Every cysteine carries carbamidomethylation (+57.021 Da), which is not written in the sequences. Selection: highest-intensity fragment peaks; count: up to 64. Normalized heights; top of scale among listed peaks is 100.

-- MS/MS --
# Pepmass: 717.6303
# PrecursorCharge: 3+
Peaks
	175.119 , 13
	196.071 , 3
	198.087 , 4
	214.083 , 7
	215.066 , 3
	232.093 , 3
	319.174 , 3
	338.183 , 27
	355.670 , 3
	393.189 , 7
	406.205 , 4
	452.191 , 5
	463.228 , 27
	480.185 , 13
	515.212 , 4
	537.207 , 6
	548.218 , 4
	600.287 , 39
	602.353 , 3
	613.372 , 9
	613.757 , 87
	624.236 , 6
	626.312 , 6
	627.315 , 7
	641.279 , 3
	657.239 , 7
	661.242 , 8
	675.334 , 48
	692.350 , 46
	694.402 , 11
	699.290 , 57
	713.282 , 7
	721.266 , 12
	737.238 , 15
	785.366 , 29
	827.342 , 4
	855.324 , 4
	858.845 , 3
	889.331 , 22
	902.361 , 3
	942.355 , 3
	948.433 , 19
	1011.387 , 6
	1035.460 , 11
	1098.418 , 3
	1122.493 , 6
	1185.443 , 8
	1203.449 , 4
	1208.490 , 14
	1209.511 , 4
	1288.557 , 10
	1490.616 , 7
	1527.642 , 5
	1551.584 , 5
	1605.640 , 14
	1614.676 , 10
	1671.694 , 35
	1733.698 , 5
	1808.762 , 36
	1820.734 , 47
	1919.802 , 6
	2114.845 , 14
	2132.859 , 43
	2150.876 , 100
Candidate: (+27.99)-GEQHGSSSGSSSSYGQHGSGSR
Confidence: 80%
Measured neutral mass: 2149.869 Da
Peak assignments: 175.119 is y1, 214.083 is internal GSS-H2O, 215.066 is b2, 232.093 is internal GSS, 319.174 is y3, 355.670 is y7-H2O++, 393.189 is y8++, 406.205 is y4, 452.191 is a4, 463.228 is y5, 480.185 is b4, 537.207 is b5, 600.287 is y6, 624.236 is b6, 785.366 is y8, 827.342 is y18-H2O++, 855.324 is b9, 942.355 is b10, 948.433 is y9, 1011.387 is b11-H2O, 1035.460 is y10, 1098.418 is b12-H2O, 1122.493 is y11, 1185.443 is b13-H2O, 1203.449 is b13, 1209.511 is y12, 1527.642 is y16, 1551.584 is b16, 1614.676 is y17, 1671.694 is y18, 1808.762 is y19, 1919.802 is y20-NH3, 2150.876 is precursor

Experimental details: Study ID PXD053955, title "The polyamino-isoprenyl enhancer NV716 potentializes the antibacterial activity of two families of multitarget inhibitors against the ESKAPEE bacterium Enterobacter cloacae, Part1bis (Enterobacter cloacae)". The sample analysed here came from Enterobacter cloacae. Conditions of this sample: strain: ATCC 23355; material: cell lysate; extract: streptavidin enrichment of click-labelled proteins. Enzymatic digestion was performed using trypsin. The instrument was Q Exactive Plus. The peak lists were processed by MaxQuant, which moves fragments of known charge to their 1+ m/z.